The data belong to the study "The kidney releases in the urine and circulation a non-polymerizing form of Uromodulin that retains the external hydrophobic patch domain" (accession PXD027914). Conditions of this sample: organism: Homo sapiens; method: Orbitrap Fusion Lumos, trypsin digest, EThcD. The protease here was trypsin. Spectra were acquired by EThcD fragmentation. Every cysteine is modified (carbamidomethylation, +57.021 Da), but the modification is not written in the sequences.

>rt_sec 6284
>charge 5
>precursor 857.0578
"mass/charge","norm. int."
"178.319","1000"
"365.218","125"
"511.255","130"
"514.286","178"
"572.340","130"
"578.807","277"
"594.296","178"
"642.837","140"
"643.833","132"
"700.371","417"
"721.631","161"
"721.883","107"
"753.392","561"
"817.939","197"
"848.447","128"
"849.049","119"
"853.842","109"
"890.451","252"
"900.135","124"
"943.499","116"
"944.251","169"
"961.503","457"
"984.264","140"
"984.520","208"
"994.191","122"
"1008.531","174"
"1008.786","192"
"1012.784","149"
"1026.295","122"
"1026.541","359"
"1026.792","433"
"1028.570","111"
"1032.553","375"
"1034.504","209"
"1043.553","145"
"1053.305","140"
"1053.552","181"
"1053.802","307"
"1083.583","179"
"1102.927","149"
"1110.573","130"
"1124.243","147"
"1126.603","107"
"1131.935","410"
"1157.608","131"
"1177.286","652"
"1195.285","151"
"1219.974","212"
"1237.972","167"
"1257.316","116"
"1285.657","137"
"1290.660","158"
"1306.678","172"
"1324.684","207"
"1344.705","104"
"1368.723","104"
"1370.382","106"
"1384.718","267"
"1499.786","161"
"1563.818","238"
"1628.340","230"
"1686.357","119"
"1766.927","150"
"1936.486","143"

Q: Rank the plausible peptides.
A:
1. YALYPQHSGAVVIPAQTFSATLVESRPPQENTLQGTKPGK: 0.90

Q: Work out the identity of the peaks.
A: 365.218 c3, 511.255 b4, 514.286 z10++, 572.340 z6+H, 578.807 z11++, 594.296 b11++, 642.837 z12++, 643.833 b12++, 700.371 b13++, 753.392 c6, 817.939 z15++, 848.447 b16++, 890.451 c7, 900.135 z25+++, 961.503 y27+++, 1028.570 z10+H, 1034.504 c9, 1083.583 z31+++, 1110.573 c21++, 1157.608 z11+H, 1177.286 z34+++, 1195.285 c33+++, 1219.974 z35+++, 1237.972 c34+++, 1285.657 z24++, 1290.660 c36+++, 1306.678 z37+++, 1324.684 c25++, 1384.718 c39+++, 1499.786 c28++, 1563.818 c29++, 1628.340 c30++

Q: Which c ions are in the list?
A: c3, c6, c7, c9, c21, c25, c28, c29, c30, c33, c34, c36 and c39.

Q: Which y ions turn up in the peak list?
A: y27.

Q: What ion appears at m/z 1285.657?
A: You are looking at z24++ at m/z 1285.657, which corresponds to the last 24 residues (TFSATLVESRPPQENTLQGTKPGK), charge 2+.